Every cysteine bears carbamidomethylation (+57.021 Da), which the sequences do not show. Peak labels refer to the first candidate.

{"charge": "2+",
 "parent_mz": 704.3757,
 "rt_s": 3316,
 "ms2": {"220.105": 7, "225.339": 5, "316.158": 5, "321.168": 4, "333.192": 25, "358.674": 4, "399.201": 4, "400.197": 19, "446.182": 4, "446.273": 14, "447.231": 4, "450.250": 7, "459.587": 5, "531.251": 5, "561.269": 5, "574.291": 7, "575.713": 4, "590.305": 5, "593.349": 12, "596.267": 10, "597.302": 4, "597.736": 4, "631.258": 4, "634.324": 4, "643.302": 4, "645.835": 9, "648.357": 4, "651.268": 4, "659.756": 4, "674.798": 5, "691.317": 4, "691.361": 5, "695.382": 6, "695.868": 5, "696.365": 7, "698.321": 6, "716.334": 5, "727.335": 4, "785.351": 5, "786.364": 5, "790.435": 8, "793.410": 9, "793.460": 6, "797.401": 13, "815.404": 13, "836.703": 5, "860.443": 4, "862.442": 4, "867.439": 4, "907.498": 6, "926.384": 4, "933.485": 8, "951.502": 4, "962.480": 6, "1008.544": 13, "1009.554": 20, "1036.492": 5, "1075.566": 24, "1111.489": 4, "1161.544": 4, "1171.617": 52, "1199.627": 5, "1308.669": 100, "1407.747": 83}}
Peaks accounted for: y(2) +WK (333.192); y(3) +L (446.273); y(4) +F (593.349); y(6) +TV (793.460); y(7) +N (907.498); y(8) +T (1008.544); y(9) +Y (1171.617); y(10) +H (1308.669); b(3) +VHY (400.197); b(6) +TNT (716.334); b(6)²⁺ (358.674); b(7) +V (815.404); b(8) +F (962.480); b(9) +L (1075.566); y(10)-H2O²⁺ (645.835); b(6)-H2O (698.321); b(7)-H2O (797.401); b(7)-H2O²⁺ (399.201); parent-H2O²⁺ (695.382); parent-NH3²⁺ (695.868); parent (1407.747); parent-NH3²⁺ isotope (696.365)
Call: VHYTNTVFLWK (confidence 99%)
Elemental formula: C69H98N16O16
Bond coverage: 9 of 10
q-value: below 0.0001
Precursor neutral mass: 1406.737 Da

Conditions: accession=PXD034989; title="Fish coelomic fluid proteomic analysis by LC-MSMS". The peptides come from proteins digested with trypsin. What were the spectra measured on? timsTOF Pro.